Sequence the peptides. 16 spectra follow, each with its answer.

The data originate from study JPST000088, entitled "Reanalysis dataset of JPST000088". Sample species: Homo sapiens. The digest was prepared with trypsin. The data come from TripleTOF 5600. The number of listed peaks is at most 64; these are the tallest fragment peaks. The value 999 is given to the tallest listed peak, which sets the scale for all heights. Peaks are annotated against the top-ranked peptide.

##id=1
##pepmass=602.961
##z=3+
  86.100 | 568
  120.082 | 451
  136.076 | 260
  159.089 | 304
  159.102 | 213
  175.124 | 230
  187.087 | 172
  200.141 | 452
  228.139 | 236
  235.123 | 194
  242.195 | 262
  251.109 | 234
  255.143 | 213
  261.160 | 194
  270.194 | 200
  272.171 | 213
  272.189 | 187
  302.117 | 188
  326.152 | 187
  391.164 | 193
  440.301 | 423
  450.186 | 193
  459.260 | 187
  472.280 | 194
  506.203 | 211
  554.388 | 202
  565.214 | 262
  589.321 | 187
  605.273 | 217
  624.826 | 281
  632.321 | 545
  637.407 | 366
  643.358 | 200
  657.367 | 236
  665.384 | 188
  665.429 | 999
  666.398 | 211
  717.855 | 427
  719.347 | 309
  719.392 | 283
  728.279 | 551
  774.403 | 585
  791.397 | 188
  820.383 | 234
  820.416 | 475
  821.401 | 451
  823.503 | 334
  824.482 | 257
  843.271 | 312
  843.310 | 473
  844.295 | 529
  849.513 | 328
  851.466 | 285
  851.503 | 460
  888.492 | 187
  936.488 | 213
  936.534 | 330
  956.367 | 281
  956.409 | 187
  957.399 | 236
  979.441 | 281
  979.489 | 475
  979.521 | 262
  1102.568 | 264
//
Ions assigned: y1 +R (175.124) | y3 +C(+57.02)D (450.186) | y4 +D (565.214) | y5 +Y (728.279) | y6 +D (843.310) | y7 +L (956.409) | b2 +RL (270.194) | b4 +LG (440.301) | b6 +PQ (665.429) | b7 +W (851.503) | a7 (823.503) | immonium L/I (86.100) | immonium Y (136.076)
Match: RLLGPQWLDYDC(+57.02)DR 0.90
Mods: carbamidomethylation on C12; Theoretical neutral mass: 1805.8519 Da; Precursor neutral mass: 1805.861 Da

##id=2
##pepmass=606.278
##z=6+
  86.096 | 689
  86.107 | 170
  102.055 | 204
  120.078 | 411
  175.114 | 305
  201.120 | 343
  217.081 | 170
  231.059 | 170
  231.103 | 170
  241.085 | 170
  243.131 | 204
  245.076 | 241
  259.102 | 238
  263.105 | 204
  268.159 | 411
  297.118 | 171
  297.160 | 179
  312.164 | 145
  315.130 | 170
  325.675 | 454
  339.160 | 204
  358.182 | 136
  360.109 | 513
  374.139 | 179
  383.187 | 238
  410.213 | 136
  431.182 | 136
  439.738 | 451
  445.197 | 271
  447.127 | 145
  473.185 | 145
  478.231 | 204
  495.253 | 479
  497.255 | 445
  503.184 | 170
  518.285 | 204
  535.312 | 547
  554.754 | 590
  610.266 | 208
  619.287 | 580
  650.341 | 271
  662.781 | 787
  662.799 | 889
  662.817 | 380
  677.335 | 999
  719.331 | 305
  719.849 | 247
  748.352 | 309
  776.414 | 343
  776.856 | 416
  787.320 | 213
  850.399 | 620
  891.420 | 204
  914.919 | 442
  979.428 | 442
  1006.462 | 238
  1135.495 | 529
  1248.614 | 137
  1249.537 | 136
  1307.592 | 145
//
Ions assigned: y4 (535.312) | y4 2+ (268.159) | y5 +D (650.341) | y5 2+ (325.675) | y6 2+ +D (383.187) | y9 2+ +DDI (554.754) | y10 2+ +E (619.287) | y11 2+ +S (662.799) | y12 2+ +I (719.331) | y13 2+ +D (776.856) | y15 2+ +EF (914.919) | y15 3+ (610.266) | y16 2+ +E (979.428) | b4 (478.231) | b6 +QA (677.335) | b6 2+ (339.160) | b8 +VD (891.420) | b9 +D (1006.462) | b10 +E (1135.495) | y4-NH3 (518.285) | y6-NH3 (748.352) | b3-H2O (297.160) | b4-NH3 2+ (231.103) | internal SE (217.081) | internal DE (245.076) | internal FD (263.105) | internal EAN-H2O (297.118) | internal EAN (315.130) | internal DISE (445.197) | immonium L/I (86.096) | immonium E (102.055) | immonium F (120.078)
Match: KADYQAVDDEIEANLEEFDISEDDIDDGFRR 0.99
Mods: none; Theoretical neutral mass: 3631.6074 Da; Precursor neutral mass: 3631.624 Da

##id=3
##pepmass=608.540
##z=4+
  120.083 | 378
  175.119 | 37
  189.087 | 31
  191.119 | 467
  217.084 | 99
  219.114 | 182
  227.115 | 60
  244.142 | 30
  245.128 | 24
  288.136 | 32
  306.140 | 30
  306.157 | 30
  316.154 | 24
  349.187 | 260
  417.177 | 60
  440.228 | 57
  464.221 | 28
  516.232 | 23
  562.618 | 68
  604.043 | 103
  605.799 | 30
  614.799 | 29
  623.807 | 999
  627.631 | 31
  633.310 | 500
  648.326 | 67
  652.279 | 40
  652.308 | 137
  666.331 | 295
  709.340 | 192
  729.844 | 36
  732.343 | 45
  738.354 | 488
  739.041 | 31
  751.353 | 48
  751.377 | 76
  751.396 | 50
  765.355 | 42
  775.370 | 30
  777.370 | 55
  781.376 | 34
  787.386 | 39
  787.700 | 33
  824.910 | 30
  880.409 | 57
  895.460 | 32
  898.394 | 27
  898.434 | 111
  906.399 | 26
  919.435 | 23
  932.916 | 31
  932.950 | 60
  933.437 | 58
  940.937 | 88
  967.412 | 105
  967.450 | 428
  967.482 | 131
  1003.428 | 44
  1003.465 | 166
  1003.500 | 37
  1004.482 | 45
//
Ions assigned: y1 +R (175.119) | y3 +SS (349.187) | y6 +ALD (648.326) | y7 +E (777.370) | y8 +E (906.399) | y9 +P (1003.465) | y11 2+ +SR (623.807) | y13 2+ +PD (729.844) | y14 2+ +A (765.355) | y15 3+ +R (562.618) | y17 3+ +PD (633.310) | y18 3+ +V (666.331) | y19 3+ +E (709.340) | y20 3+ +S (738.354) | y21 3+ +F (787.386) | b2 +AF (219.114) | b3 +S (306.140) | y2-H2O (244.142) | y2-NH3 (245.128) | y6-NH3 2+ (316.154) | y11-H2O 2+ (614.799) | y17-NH3 2+ (940.937) | b3-H2O (288.136) | b4-H2O (417.177) | b17-NH3 2+ (919.435) | a2 (191.119) | prec-H2O 4+ (604.043) | internal PDRAPD (652.308) | immonium F (120.083)
Match: AFSEVPDRAPDSRPEEALDSSR 0.99
Mods: none; Theoretical neutral mass: 2430.1411 Da; Precursor neutral mass: 2430.131 Da

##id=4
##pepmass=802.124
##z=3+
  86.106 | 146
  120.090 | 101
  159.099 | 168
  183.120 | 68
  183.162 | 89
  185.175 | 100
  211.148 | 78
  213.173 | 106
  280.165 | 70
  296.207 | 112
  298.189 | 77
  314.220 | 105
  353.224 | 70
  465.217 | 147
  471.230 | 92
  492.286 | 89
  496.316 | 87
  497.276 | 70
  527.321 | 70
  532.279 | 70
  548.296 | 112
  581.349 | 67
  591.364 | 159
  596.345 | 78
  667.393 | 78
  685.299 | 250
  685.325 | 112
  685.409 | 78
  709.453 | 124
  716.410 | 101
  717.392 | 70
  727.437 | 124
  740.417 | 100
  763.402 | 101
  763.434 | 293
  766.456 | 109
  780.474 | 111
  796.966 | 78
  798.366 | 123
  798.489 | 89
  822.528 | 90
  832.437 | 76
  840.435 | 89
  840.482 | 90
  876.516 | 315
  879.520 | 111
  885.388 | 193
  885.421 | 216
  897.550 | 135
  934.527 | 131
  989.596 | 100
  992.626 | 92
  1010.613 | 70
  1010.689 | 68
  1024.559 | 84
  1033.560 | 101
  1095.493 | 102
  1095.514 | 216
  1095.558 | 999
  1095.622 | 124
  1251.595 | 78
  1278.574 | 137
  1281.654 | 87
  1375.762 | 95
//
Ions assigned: y4 (465.217) | y6 +GY (685.299) | y7 +I (798.366) | y8 +S (885.421) | y10 +PL (1095.558) | y12 +SV (1281.654) | b5 (527.321) | b7 +SI (727.437) | b9 +LG (897.550) | b10 +I (1010.613) | b6-H2O (596.345) | b9-H2O (879.520) | b10-H2O (992.626)
Match: IVTVNSILGIISVPLSIGYC(+57.02)ASK 0.90
Mods: carbamidomethylation on C20; Theoretical neutral mass: 2403.3447 Da; Precursor neutral mass: 2403.350 Da

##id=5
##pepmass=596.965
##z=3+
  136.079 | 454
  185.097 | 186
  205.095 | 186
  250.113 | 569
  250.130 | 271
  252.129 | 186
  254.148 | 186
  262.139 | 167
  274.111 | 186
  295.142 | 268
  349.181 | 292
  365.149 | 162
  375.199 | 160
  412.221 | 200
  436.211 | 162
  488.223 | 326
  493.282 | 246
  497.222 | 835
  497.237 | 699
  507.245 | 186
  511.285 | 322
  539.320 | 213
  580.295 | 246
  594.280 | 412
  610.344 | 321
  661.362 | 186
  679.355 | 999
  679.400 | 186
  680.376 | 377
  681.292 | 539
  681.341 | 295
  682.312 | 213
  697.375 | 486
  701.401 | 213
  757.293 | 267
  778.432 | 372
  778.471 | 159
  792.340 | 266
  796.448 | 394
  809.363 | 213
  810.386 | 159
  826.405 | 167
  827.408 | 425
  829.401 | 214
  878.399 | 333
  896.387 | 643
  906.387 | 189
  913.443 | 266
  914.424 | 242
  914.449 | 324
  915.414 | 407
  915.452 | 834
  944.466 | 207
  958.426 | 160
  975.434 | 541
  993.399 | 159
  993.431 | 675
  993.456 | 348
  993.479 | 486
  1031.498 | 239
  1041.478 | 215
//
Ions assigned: y2 +DK (262.139) | y4 +SS (436.211) | y5 +A (507.245) | y6 +S (594.280) | y7 +S (681.292) | y8 +Q (809.363) | y9 +S (896.387) | y10 +P (993.456) | y10 2+ (497.222) | b5 (412.221) | b6 +V (511.285) | b8 +VS (697.375) | b9 +V (796.448) | y8-NH3 (792.340) | y9-H2O (878.399) | y10-H2O (975.434) | y10-H2O 2+ (488.223) | b6-H2O (493.282) | b9-H2O (778.432) | internal PVG (254.148) | internal PVGSVV (539.320)
Match: APVGSVVSVPSQSSASSDK 0.99
Mods: none; Theoretical neutral mass: 1787.8901 Da; Precursor neutral mass: 1787.873 Da

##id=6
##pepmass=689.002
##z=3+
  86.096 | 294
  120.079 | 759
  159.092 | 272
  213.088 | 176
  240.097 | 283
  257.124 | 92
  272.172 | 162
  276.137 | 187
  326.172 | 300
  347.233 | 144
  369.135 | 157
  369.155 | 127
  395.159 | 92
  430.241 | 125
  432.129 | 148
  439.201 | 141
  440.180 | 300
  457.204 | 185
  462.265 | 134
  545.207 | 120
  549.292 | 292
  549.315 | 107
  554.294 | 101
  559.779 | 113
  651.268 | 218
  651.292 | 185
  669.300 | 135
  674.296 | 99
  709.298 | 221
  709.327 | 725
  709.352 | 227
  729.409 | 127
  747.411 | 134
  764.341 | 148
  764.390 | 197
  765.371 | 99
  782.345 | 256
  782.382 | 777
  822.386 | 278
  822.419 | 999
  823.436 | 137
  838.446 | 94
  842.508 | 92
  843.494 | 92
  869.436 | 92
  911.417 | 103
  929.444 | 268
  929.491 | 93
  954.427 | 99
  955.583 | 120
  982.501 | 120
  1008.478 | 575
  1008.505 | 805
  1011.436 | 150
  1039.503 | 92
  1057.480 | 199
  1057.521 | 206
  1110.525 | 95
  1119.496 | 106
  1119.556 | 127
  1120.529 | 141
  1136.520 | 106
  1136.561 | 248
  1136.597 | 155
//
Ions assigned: y3 +SLK (347.233) | y4 +D (462.265) | y5 +S (549.292) | y6 +C(+57.02) (709.327) | y7 +L (822.419) | y8 +W (1008.478) | y9 +Q (1136.561) | b2 +QQ (257.124) | b4 +EA (457.204) | b6 +PD (669.300) | b7 +L (782.382) | b8 +F (929.444) | b9 +Q (1057.480) | y9-NH3 (1119.496) | y9-H2O 2+ (559.779) | b2-NH3 (240.097) | b3-NH3 (369.135) | b4-H2O (439.201) | b4-NH3 (440.180) | b6-H2O (651.268) | b8-H2O (911.417) | b9-H2O (1039.503) | internal PD (213.088) | internal FQ (276.137) | internal PDL (326.172) | immonium L/I (86.096) | immonium F (120.079) | immonium W (159.092)
Match: QQEAPDLFQWLC(+57.02)SDSLK 0.99
Mods: carbamidomethylation on C12; Theoretical neutral mass: 2063.9622 Da; Precursor neutral mass: 2063.984 Da

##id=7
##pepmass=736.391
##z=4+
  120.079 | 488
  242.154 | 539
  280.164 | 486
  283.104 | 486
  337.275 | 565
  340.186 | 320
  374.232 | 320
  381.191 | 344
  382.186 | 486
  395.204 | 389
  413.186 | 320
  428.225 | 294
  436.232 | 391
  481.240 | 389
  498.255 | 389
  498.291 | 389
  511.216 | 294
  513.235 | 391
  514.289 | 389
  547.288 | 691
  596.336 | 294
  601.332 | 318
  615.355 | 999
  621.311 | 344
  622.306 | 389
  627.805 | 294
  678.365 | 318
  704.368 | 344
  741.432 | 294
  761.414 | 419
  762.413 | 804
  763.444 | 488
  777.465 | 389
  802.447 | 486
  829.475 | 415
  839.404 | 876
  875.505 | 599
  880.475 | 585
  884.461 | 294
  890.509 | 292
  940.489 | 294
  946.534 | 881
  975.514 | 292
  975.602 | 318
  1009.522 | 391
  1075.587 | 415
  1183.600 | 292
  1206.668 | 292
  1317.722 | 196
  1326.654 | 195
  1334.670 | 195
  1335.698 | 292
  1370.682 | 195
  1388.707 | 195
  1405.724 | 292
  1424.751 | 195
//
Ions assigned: y4 (514.289) | y5 +T (615.355) | y6 +F (762.413) | y7 +I (875.505) | y8 +A (946.534) | y9 +E (1075.587) | y12 +GTT (1334.670) | y13 +A (1405.724) | y17 2+ (880.475) | b4 (395.204) | b6 +PE (621.311) | b8 +FA (839.404) | b13 2+ (627.805) | y13-NH3 (1388.707) | internal PLE (340.186) | immonium F (120.079)
Match: HVSAPEFATSGVAAVLAGTTEAIFTPLER 0.90
Mods: none; Theoretical neutral mass: 2941.5185 Da; Precursor neutral mass: 2941.535 Da

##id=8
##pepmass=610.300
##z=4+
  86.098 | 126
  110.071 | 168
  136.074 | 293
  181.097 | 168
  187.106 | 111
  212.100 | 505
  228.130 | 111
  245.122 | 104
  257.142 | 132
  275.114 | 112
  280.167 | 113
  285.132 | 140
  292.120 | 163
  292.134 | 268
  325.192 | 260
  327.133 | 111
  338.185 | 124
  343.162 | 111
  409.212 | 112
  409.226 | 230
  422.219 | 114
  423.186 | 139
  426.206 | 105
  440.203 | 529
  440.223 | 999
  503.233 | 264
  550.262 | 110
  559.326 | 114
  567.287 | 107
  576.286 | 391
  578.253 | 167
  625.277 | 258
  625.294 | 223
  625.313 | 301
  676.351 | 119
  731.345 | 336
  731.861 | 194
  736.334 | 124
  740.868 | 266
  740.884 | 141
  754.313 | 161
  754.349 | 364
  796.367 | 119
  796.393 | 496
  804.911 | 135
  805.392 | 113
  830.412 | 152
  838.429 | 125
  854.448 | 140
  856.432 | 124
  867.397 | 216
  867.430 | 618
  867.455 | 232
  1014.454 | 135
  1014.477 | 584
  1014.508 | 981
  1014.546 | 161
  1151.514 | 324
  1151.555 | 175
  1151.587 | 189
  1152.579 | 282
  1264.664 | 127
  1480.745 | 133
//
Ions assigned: y3 +FSR (409.226) | y5 +SE (625.294) | y6 +E (754.349) | y7 +L (867.430) | y8 +F (1014.508) | y9 +H (1151.555) | y9 2+ (576.286) | y10 +I (1264.664) | y10 3+ (422.219) | y11 2+ +S (676.351) | y12 +E (1480.745) | y12 2+ (740.868) | y13 2+ +Q (804.911) | y14 2+ +V (854.448) | b2 +YQ (292.134) | b4 +PN (503.233) | b6 +ID (731.345) | b7 +V (830.412) | y2-NH3 (245.122) | y6-H2O (736.334) | y9-H2O 2+ (567.287) | y12-H2O 2+ (731.861) | y13-NH3 2+ (796.367) | internal PNI (325.192) | internal SIH (338.185) | immonium L/I (86.098) | immonium H (110.071) | immonium Y (136.074)
Match: YQPNIDVQESIHFLESEFSR 0.99
Mods: none; Theoretical neutral mass: 2437.1550 Da; Precursor neutral mass: 2437.171 Da

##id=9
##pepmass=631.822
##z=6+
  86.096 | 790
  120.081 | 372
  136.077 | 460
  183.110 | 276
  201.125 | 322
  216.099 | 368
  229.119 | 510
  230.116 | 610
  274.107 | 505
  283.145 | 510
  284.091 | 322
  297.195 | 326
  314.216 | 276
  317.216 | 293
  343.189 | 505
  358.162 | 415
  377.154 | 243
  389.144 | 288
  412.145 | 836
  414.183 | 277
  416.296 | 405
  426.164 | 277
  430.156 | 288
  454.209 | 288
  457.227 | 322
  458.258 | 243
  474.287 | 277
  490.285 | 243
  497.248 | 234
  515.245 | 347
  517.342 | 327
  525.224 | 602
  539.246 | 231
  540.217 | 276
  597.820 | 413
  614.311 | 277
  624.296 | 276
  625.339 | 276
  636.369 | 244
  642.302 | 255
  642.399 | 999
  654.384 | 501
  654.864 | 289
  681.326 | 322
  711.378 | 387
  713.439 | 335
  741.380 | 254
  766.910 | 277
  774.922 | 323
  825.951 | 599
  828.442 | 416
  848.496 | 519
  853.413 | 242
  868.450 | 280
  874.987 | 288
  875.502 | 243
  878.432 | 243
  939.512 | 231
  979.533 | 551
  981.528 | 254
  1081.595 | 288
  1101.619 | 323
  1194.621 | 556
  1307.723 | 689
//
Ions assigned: y3 +GLK (317.216) | y4 +V (416.296) | y5 +T (517.342) | y6 +H (654.384) | y8 +GH (848.496) | y9 +M (979.533) | y11 +NT (1194.621) | y11 2+ (597.820) | y12 +L (1307.723) | y14 2+ +QL (774.922) | y16 2+ +VT (874.987) | y17 2+ +E (939.512) | b4 (430.156) | b6 +IV (642.302) | b3-H2O (284.091) | b4-H2O (412.145) | b5-H2O (525.224) | b6-H2O (624.296) | b7-H2O (681.326) | b9-H2O (853.413) | a3 (274.107) | internal GAT (230.116) | internal YFDN (540.217) | immonium L/I (86.096) | immonium F (120.081) | immonium Y (136.077)
Match: EGDQIVGATIYFDNLQSGEVTQLLNTMGHHTVGLK 0.90
Mods: none; Theoretical neutral mass: 3784.8730 Da; Precursor neutral mass: 3784.888 Da

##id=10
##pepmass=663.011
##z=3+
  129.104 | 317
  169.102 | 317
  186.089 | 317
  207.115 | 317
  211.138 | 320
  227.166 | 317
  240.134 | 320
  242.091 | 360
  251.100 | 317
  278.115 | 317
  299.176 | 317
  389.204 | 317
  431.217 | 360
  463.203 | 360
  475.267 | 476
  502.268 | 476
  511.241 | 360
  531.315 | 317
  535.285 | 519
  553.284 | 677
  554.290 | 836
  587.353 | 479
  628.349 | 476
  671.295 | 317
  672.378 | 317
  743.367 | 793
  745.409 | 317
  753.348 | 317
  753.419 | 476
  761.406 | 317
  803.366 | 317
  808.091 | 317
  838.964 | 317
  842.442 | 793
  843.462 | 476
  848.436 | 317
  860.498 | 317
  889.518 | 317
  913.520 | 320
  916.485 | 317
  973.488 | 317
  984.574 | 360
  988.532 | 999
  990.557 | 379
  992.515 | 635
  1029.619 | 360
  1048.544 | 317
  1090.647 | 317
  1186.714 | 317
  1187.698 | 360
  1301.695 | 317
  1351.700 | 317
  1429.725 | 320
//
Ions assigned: y4 (502.268) | y6 +LG (672.378) | y12 (1301.695) | y13 +Q (1429.725) | b14 2+ (743.367) | b16 2+ +PT (842.442)
Match: WGQVSQAVERSSLGPTER 0.90
Mods: none; Theoretical neutral mass: 1985.9919 Da; Precursor neutral mass: 1986.011 Da

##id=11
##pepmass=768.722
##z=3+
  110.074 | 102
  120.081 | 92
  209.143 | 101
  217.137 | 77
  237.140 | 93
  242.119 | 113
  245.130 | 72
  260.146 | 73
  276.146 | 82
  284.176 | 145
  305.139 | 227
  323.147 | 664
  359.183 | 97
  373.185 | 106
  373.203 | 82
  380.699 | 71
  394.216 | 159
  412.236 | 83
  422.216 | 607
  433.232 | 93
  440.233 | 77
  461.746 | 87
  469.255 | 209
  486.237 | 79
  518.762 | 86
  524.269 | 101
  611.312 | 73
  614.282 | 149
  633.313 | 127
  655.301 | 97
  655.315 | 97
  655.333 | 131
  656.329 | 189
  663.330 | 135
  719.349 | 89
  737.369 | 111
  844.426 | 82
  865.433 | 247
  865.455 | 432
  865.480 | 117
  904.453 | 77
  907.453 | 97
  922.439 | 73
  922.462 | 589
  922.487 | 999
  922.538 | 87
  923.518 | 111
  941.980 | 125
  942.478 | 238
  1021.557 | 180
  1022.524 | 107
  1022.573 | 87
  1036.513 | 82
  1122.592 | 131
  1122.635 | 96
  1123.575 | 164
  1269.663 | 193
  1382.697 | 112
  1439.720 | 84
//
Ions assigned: y2 +HK (284.176) | y4 +GA (412.236) | y5 +G (469.255) | y7 +GE (655.315) | y9 +PL (865.455) | y9 2+ (433.232) | y10 +G (922.462) | y10 2+ (461.746) | y11 +V (1021.557) | y12 +T (1122.592) | y13 +F (1269.663) | y19 2+ (941.980) | b3 +GQH (323.147) | b4 +V (422.216) | b7 +PGS (663.330) | b8 2+ +P (380.699) | b9 +F (907.453) | b13 (1382.697) | b14 +G (1439.720) | y10-H2O (904.453) | b3-H2O (305.139) | b12-H2O 2+ (633.313) | internal PF-CO (217.137) | internal PF (245.130) | internal PGSPF (486.237) | immonium H (110.074) | immonium F (120.081) | y19 2+ 13C (942.478)
Match: GQHVPGSPFQFTVGPLGEGGAHK 0.99
Mods: none; Theoretical neutral mass: 2303.1447 Da; Precursor neutral mass: 2303.144 Da

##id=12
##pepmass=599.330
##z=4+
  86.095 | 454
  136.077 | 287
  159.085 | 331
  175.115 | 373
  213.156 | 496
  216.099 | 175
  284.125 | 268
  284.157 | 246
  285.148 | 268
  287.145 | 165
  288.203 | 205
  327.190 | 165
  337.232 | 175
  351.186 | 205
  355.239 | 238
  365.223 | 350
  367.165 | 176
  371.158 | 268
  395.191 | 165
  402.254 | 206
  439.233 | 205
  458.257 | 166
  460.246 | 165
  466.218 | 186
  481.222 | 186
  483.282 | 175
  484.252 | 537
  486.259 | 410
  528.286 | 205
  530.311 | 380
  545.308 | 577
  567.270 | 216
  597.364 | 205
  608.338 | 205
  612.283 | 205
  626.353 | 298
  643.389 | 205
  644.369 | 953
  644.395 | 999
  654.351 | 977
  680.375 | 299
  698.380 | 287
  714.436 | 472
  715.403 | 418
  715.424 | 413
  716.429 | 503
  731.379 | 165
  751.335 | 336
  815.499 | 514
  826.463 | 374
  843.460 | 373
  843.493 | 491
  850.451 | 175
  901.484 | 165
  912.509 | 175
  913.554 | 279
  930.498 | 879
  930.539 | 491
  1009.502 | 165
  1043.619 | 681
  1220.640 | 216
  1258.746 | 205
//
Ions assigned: y2 +LR (288.203) | y4 +EQ (545.308) | y5 +V (644.369) | y6 +A (715.403) | y7 +Q (843.460) | y8 +S (930.498) | b2 +VL (213.156) | b5 +GSE (486.259) | b7 +PA (654.351) | b9 +PV (850.451) | y4-NH3 (528.286) | y5-H2O (626.353) | y6-NH3 (698.380) | b13-H2O (1220.640) | a5 (458.257) | internal GSEP (371.158) | internal EPAP (395.191) | immonium L/I (86.095)
Match: VLGSEPAPVSAETLLSQAVEQLR 0.90
Mods: none; Theoretical neutral mass: 2393.2802 Da; Precursor neutral mass: 2393.291 Da

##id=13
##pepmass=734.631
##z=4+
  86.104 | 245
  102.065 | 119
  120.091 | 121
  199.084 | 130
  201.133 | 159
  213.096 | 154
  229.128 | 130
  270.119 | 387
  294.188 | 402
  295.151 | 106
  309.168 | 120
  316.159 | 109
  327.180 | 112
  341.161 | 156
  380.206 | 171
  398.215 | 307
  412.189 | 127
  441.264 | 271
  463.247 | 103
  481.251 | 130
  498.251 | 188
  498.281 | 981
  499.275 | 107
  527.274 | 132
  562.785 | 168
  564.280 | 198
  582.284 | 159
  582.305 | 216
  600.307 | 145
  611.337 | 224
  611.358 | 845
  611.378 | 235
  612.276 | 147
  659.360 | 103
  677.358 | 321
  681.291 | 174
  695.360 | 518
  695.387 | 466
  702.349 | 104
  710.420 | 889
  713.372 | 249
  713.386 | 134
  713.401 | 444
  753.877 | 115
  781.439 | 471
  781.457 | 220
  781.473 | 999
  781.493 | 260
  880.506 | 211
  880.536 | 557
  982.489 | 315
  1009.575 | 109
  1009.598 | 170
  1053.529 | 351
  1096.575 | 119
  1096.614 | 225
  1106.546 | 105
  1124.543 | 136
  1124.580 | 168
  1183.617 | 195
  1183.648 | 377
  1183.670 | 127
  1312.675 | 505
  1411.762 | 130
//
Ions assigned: y2 +FK (294.188) | y4 +GF (498.281) | y5 +I (611.358) | y6 +V (710.420) | y7 +A (781.457) | y8 +V (880.536) | y9 +E (1009.575) | y10 +S (1096.614) | y11 +S (1183.648) | y12 +E (1312.675) | y13 +V (1411.762) | b7 (600.307) | b8 +L (713.386) | b11 +PDG (982.489) | b12 +A (1053.529) | b13 +A (1124.543) | y4-NH3 (481.251) | b7-H2O (582.284) | b8-H2O (695.360) | b13-H2O (1106.546) | a13 (1096.575)
Match: TGPAATTLPDGAAAESLVESSEVAVIGFFK 0.90
Mods: none; Theoretical neutral mass: 2934.4862 Da; Precursor neutral mass: 2934.495 Da

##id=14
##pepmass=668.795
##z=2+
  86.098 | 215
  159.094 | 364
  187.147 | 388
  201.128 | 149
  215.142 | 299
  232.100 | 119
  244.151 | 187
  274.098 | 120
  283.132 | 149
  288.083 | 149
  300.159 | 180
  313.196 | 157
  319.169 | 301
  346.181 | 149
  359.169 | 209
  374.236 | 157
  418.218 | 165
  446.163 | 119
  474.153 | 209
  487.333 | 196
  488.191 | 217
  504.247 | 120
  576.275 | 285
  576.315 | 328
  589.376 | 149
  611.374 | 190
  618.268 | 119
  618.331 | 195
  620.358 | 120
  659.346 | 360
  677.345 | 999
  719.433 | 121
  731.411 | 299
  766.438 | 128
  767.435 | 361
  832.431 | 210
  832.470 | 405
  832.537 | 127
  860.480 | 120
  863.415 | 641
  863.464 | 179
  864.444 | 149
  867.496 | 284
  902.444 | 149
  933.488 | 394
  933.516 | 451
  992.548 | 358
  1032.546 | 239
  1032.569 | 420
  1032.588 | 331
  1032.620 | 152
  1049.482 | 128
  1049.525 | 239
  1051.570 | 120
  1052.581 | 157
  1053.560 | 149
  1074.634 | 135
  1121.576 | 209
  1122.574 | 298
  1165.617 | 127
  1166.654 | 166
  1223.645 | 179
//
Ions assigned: y7 (677.345) | y8 +W (863.415) | y9 +W (1049.525) | b3 +DGD (288.083) | b4 +W (474.153) | y7-H2O (659.346) | a4 (446.163) | internal DWW (488.191) | immonium W (159.094)
Match: DGDWWTGTVGDK 0.90
Mods: none; Theoretical neutral mass: 1335.5731 Da; Precursor neutral mass: 1335.575 Da

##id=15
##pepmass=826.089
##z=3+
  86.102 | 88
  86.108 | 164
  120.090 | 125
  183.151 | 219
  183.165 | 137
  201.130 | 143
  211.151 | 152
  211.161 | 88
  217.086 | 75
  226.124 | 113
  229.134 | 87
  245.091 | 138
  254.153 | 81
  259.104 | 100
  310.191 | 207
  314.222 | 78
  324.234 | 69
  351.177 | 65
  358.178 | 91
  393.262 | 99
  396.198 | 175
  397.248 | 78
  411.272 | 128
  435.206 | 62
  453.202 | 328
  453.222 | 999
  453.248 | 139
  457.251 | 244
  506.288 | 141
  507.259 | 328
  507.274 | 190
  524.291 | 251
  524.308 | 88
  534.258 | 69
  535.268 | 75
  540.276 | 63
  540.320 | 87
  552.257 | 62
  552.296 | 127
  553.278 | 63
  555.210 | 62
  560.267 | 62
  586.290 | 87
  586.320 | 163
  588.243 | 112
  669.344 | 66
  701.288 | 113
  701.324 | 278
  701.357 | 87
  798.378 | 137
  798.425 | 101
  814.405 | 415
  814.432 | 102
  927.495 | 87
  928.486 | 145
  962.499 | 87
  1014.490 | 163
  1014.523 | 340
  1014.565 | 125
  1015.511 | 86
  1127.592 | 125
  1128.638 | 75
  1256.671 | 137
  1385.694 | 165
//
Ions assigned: y3 +FYK (457.251) | y4 +E (586.290) | y5 +D (701.324) | y6 +L (814.405) | y7 +L (927.495) | y8 +S (1014.523) | y9 +L (1127.592) | y10 +E (1256.671) | y11 +E (1385.694) | b4 (396.198) | b5 +G (453.202) | b5-H2O (435.206) | b6-H2O (534.258) | a3 (254.153) | internal DEFY (555.210)
Match: (-17.03)-QGLNGVPILSEEELSLLDEFYK 0.90
Mods: cyclisation to pyroglutamate on the N-terminus; Theoretical neutral mass: 2475.2421 Da; Precursor neutral mass: 2475.245 Da

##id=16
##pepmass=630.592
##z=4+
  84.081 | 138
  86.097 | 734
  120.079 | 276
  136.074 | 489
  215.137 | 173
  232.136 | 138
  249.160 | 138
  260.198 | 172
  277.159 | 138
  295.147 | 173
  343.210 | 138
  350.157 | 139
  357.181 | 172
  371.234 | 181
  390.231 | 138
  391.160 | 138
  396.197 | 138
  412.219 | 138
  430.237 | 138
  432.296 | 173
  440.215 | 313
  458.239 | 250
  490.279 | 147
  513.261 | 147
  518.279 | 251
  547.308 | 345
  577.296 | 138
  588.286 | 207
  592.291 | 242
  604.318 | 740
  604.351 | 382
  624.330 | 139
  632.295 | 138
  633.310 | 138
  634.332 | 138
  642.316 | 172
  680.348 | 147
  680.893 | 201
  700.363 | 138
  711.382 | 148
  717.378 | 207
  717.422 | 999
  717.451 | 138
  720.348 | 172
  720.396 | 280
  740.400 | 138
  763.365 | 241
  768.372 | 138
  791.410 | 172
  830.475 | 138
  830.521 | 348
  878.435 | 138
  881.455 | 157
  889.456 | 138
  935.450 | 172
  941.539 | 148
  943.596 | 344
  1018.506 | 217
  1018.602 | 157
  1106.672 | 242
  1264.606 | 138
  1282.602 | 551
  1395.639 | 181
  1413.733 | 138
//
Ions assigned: y2 +LK (260.198) | y5 +DAT (547.308) | y7 +IG (717.422) | y9 +LI (943.596) | b3 +KIE (371.234) | b6 +FDS (720.348) | b7 2+ +A (396.197) | b8 +S (878.435) | b9 +G (935.450) | b12-H2O (1282.602) | internal IGDA (357.181) | immonium K-NH3 (84.081) | immonium L/I (86.097) | immonium F (120.079) | immonium Y (136.074)
Match: KIEFDSASGTYTLYLIIGDATLK 0.90
Mods: none; Theoretical neutral mass: 2518.3207 Da; Precursor neutral mass: 2518.339 Da